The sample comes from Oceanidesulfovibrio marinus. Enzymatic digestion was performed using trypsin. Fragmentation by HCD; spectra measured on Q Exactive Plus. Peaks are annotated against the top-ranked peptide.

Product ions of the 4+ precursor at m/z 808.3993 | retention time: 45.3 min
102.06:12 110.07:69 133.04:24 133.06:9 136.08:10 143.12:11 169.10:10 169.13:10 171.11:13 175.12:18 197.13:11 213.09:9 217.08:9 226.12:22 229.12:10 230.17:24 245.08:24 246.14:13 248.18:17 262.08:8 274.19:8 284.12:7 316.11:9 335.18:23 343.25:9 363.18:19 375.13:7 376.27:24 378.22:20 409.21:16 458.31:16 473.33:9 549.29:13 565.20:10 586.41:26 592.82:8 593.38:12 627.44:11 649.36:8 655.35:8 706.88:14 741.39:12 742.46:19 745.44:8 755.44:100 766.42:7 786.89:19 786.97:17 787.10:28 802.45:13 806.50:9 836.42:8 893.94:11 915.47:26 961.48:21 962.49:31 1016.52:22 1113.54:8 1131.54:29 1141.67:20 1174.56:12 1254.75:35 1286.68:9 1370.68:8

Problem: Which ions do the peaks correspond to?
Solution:
175.12,y1 +R
274.19,y2 +V
458.31,y4 +AI
755.44,y7 +PAE
378.22,y7^2
915.47,y8 +C[+57.0215]
1016.52,y9 +T
1131.54,y10 +D
171.11,b2 +AV
627.44,b4 +VK[+229.1629]
742.46,b5 +D
592.82,b9^2
649.36,b10^2 +L
706.88,b11^2 +D
786.89,b12^2 +C[+57.0215]
836.42,b13^2 +V
893.94,b14^2 +D
1113.54,y10-18
143.12,a2
316.11,int(DEA)
375.13,int(DC[+57.0215]V)
102.06,Imm-E
133.04,Imm-C(cam)
230.17,cleaved tag

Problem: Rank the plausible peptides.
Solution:
1) AVVK[+229.1629]DPESELDC[+57.0215]VDEAIDTC[+57.0215]PAEAIVR, high

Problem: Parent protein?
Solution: Ferredoxin (DQK91_01025, A0A6P1ZMH9), residues 32 to 58.

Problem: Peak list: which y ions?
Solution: y1, y2, y4, y7, y8, y9 and y10.